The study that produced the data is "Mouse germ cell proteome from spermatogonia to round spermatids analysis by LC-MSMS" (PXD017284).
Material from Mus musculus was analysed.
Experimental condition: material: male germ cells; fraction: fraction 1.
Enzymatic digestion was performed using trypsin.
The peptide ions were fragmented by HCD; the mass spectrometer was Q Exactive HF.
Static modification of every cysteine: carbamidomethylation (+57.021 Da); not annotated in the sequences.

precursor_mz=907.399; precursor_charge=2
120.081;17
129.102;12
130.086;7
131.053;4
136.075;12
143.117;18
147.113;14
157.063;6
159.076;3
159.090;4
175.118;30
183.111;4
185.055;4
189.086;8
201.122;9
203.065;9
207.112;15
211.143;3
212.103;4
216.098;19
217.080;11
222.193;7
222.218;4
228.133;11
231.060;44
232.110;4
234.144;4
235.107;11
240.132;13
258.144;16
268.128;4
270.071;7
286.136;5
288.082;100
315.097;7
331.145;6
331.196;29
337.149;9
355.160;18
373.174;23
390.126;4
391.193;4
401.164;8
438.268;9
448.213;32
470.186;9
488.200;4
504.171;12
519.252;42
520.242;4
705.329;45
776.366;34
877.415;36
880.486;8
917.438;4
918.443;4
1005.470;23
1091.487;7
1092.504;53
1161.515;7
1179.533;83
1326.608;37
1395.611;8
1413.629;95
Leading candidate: DDGISFSSQTAWAGSER (99%)
Chemical formula: C76H112N22O30; Intensity explained: 78%; Bonds covered: 14 of 16; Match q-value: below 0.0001; Species: Mus musculus
Peaks accounted for:
imm. F	120.081
imm. W	159.090
y1+	175.118
internal IS-H2O	183.111
internal SE-CO	189.086
internal IS	201.122
a2+	203.065
internal SF-CO	207.112
internal SQ	216.098
internal SE	217.080
b2+	231.060
internal SF	235.107
internal GIS-H2O	240.132
internal GIS	258.144
b3-H2O+	270.071
internal DGI	286.136
b3+	288.082
a4+	373.174
y3+	391.193
b4+	401.164
y4+	448.213
b5-H2O+	470.186
b5+	488.200
y5+	519.252
y6+	705.329
y7+	776.366
y8+	877.415
y9+	1005.470
y10+	1092.504
y11-H2O+	1161.515
y11+	1179.533
y12+	1326.608
y13-H2O+	1395.611
y13+	1413.629